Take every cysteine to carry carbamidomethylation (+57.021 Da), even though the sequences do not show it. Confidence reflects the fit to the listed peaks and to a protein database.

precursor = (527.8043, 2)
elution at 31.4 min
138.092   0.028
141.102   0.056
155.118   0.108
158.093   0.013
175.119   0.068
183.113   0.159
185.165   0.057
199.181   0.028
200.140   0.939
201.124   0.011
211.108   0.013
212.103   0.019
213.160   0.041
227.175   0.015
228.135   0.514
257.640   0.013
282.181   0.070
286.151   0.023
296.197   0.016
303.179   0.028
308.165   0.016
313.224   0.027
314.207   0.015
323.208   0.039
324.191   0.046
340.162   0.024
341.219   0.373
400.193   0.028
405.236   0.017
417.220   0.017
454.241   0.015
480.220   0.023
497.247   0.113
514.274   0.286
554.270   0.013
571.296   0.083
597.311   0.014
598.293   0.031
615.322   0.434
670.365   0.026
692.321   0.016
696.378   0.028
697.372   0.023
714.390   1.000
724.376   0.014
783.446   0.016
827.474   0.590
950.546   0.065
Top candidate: NLIVTPNQR (confident)
Calculated mass: 1053.5931 Da; Error: +0.9 ppm; Matched intensity: 90%; Source protein: P2X purinoceptor 5 (P2RX5, Q93086); Residues: 106-114; Taxon: Homo sapiens; Observed mass: 1053.594 Da; Order taken from the database: N1-L2
Matched peaks: 158.093: y1-NH3; 175.119: y1; 183.113: internal VT-H2O; 185.165: internal IV-CO; 199.181: internal LI-CO; 200.140: a2; 201.124: internal VT; 211.108: b2-NH3; 212.103: internal PN; 213.160: internal IV; 227.175: internal LI; 228.135: b2; 257.640: y4(2+); 286.151: y2-NH3; 296.197: internal IVT-H2O; 303.179: y2; 308.165: y5(2+); 313.224: a3; 314.207: internal IVT; 323.208: b3-H2O; 324.191: b3-NH3; 340.162: internal PNQ; 341.219: b3; 400.193: y3-NH3; 405.236: y7-H2O(2+); 417.220: y3; 497.247: y4-NH3; 514.274: y4; 597.311: y5-H2O; 598.293: y5-NH3; 615.322: y5; 696.378: y6-H2O; 714.390: y6; 827.474: y7

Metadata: The sample originates from Homo sapiens. Note that fragmentation was by HCD.